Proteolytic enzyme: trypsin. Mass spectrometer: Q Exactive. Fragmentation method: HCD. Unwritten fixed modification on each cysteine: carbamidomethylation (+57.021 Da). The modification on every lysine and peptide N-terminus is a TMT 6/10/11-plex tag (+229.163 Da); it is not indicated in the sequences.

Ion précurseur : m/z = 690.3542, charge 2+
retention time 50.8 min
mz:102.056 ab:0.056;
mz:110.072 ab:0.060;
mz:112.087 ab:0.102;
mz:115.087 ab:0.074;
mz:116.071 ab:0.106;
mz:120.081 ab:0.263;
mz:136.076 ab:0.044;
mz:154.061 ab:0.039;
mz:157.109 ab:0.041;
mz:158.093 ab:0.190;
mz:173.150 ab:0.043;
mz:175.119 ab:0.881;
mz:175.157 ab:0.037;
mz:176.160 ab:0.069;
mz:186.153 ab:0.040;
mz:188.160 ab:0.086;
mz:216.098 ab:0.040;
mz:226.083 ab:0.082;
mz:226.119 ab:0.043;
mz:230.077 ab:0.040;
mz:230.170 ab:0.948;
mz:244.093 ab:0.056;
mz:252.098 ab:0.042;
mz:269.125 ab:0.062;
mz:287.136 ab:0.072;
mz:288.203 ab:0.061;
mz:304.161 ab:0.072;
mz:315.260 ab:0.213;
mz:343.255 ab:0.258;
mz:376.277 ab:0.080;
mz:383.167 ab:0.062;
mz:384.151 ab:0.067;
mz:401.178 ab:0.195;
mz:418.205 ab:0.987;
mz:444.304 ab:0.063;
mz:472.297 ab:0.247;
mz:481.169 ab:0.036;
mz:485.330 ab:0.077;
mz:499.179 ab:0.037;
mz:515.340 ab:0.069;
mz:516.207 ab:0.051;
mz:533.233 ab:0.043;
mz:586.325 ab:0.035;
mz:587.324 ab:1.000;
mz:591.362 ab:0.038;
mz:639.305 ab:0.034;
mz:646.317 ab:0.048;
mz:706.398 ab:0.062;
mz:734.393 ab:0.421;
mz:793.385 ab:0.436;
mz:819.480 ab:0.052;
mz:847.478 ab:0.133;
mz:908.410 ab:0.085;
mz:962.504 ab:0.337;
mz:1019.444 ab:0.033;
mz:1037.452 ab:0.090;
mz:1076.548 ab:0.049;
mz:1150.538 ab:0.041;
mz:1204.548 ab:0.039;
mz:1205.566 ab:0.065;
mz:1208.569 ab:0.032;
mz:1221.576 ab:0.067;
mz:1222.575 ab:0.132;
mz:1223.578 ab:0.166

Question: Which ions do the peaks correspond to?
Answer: 102.056 immonium E; 112.087 immonium R-NH3; 120.081 immonium F; 157.109 y1-H2O; 158.093 y1-NH3; 175.119 y1; 216.098 internal NE-CO; 226.083 internal NE-H2O; 230.077 internal DN; 230.170 whole tag; 244.093 internal NE; 287.136 y2-NH3; 304.161 y2; 315.260 a1; 343.255 b1; 401.178 y3-NH3; 418.205 y3; 444.304 a2; 472.297 b2; 516.207 y4-NH3; 533.233 y4; 587.324 b3; 646.317 y5; 706.398 a4; 734.393 b4; 793.385 y6; 819.480 a5; 847.478 b5; 908.410 y7; 962.504 b6; 1019.444 y8-H2O; 1037.452 y8; 1076.548 b7

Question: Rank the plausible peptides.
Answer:
1. LEDFLDNER, probability 99%

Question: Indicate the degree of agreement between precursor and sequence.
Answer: Taking 690.3539 as the calculated m/z, the error equals +0.5 ppm.

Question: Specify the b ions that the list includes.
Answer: b1, b2, b3, b4, b5, b6 and b7.

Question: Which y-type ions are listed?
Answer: y1, y2, y3, y4, y5, y6, y7 and y8.